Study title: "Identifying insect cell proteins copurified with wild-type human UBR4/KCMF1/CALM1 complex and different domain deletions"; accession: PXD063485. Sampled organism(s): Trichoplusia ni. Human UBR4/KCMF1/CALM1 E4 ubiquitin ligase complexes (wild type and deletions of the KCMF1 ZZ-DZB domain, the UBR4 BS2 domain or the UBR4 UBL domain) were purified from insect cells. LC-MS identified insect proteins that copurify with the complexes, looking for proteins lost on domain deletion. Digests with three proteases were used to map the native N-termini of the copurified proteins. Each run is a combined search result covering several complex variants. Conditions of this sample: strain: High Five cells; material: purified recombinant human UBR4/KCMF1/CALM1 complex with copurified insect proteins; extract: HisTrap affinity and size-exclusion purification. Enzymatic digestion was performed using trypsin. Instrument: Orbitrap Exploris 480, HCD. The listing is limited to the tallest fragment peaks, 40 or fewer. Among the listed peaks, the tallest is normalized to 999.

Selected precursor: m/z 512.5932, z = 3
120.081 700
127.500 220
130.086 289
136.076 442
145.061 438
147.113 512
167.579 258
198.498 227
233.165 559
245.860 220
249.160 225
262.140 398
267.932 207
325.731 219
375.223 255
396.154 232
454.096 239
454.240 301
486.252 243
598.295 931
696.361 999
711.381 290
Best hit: [Carbamyl]-TPREAIEGTYIDK
Posterior probability: 85%
Also possible: other, 15%
Cleavages seen: 7 of 12
Protein: Small ribosomal subunit protein uS17 (LOC113499276, A0A7E5W4F0)
Protein positions: 44-56
Species: Trichoplusia ni
Neutral mass: 1534.758 Da
Residues whose order the peaks leave open: P2-A5, G8-Y10
Assignments:
y1-NH3	130.086
imm(Y)	136.076
b1	145.061
y1	147.113
y2	262.140
y3	375.223
int. PREA	454.240
b5	598.295
y6	696.361
b6	711.381